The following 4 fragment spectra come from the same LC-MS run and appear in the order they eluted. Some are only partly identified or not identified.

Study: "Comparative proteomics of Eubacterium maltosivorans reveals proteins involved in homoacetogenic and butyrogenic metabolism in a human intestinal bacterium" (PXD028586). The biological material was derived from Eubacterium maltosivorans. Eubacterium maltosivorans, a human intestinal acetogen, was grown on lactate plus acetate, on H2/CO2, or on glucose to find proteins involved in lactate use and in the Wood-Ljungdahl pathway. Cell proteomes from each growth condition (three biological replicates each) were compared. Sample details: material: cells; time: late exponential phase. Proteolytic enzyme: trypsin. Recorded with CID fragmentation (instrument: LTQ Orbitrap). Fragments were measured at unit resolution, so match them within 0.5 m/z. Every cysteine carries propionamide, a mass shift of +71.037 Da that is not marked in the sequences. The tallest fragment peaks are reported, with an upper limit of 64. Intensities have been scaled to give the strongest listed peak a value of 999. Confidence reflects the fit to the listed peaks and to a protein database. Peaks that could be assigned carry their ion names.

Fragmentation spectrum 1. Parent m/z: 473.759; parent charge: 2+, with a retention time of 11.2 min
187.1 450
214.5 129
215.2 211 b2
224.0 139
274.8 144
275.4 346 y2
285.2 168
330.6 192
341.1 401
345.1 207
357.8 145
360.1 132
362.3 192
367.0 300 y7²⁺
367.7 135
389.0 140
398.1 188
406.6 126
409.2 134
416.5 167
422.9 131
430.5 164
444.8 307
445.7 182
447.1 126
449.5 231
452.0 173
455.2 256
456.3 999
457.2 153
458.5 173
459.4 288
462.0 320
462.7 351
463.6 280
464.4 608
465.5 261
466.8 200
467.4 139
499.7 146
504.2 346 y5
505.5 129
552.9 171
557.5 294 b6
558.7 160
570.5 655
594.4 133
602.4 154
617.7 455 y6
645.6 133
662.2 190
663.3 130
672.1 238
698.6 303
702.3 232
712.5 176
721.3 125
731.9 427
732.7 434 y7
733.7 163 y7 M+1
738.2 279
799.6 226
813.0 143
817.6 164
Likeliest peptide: TLDIGGDKK
Conf.: possible

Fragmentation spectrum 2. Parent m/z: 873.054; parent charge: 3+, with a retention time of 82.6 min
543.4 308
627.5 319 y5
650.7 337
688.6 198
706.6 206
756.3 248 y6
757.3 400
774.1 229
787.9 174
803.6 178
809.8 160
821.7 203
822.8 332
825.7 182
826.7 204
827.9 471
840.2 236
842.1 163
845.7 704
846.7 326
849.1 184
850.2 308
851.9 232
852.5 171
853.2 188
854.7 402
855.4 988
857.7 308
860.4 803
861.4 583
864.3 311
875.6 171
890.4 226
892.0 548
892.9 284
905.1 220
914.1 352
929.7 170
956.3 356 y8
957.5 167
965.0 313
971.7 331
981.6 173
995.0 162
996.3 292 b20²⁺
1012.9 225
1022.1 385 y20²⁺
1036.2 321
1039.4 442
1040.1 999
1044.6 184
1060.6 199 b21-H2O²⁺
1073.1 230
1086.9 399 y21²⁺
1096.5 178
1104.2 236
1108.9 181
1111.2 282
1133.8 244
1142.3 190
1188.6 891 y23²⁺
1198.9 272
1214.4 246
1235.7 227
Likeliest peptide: QLGFEDGM[Oxidation]SHISTGGGASLEFM[Oxidation]EGK
Conf.: probable
Matched intensity: 15%; Order not shown by the fragments: Q1-L2, G3-F4, D6-A17, S18-L19, F21-K25

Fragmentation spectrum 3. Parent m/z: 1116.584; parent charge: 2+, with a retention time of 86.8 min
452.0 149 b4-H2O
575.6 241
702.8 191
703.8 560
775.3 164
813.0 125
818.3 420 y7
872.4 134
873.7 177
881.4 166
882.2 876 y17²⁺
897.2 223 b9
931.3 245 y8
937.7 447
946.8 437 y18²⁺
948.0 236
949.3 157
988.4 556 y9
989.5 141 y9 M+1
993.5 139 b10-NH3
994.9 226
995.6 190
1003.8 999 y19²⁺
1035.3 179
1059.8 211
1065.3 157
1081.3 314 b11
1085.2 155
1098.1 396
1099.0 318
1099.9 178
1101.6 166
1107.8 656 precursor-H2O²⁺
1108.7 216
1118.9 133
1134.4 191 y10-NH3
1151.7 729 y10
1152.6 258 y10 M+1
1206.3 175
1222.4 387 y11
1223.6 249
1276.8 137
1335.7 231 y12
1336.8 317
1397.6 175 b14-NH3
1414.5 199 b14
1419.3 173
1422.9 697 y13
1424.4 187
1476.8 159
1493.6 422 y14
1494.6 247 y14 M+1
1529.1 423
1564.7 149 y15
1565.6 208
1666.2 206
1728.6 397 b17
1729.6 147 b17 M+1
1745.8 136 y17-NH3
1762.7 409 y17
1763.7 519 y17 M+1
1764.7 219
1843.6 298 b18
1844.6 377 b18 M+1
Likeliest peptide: IINEPTAASLAYGLDKADNQK
Conf.: confident
Matched intensity: 59%; Order not shown by the fragments: P5-T6, D15-A17, N19-K21

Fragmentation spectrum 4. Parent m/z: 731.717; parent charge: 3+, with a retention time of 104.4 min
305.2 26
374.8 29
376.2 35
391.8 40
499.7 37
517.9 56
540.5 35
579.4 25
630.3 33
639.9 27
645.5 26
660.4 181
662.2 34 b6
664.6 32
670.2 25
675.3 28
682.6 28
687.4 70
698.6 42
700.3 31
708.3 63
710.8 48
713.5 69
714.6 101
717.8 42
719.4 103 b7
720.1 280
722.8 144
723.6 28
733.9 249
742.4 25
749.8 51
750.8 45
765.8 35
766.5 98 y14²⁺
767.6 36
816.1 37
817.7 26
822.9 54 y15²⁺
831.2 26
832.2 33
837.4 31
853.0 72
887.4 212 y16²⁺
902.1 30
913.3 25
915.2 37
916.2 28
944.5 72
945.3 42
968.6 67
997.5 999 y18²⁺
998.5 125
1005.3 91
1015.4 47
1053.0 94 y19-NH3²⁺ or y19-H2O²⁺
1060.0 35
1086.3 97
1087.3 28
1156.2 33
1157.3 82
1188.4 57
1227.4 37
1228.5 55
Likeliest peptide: AQGYEIGTSLLEEDKIDLAK
Conf.: probable
Matched intensity: 33%; Order not shown by the fragments: A1-Q2, G3-Y4, T8-K20